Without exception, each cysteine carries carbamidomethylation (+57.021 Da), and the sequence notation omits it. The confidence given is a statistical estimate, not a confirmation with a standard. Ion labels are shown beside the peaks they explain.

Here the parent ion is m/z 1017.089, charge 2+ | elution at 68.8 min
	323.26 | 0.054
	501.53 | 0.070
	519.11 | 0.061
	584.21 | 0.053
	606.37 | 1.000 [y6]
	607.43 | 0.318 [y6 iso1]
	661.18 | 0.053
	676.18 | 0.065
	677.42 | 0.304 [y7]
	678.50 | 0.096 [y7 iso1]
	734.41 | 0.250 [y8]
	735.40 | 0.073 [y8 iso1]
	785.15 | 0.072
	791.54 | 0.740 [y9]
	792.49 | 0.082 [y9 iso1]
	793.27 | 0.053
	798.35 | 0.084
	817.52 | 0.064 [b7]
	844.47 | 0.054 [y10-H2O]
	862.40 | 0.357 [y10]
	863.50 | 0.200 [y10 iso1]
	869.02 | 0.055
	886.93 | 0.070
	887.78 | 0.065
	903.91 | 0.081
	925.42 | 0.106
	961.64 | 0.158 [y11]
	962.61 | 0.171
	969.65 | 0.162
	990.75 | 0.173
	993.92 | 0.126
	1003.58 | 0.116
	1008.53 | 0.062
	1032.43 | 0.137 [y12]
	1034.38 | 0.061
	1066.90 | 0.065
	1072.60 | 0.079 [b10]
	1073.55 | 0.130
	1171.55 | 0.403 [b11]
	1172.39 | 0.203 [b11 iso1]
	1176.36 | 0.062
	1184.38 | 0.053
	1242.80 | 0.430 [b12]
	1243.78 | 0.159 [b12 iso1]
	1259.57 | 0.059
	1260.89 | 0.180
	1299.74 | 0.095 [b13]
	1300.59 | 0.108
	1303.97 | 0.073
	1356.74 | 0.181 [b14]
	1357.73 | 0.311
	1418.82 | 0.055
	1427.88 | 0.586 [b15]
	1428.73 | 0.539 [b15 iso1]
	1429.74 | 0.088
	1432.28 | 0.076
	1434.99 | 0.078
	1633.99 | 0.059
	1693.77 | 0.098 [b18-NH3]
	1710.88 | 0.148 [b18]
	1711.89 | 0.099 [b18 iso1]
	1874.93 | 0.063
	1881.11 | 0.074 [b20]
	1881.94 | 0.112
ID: LVQIEYALAAVAGGAPSVGIK(+6.02)
Conf.: firm, 99%
Molecular formula: C87[13C]6H155N23O27
Explained intensity: 67%
Protein match: Proteasome subunit alpha type-2 (Psma2, P49722)
Position in protein: 19-39
Taxon: Mus musculus
Neutral mass: 2032.163 Da
Order taken from the database: L1-A7, L8-A9, P16-V18, G19-I20

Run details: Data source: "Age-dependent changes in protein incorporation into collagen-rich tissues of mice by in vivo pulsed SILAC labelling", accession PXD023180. The sample material stems from Mus musculus. Sample conditions: treatment: pulsed SILAC heavy lysine diet. Protease for the digest: trypsin. Precursors were fragmented using CID. Fragment tolerance: 0.5 m/z.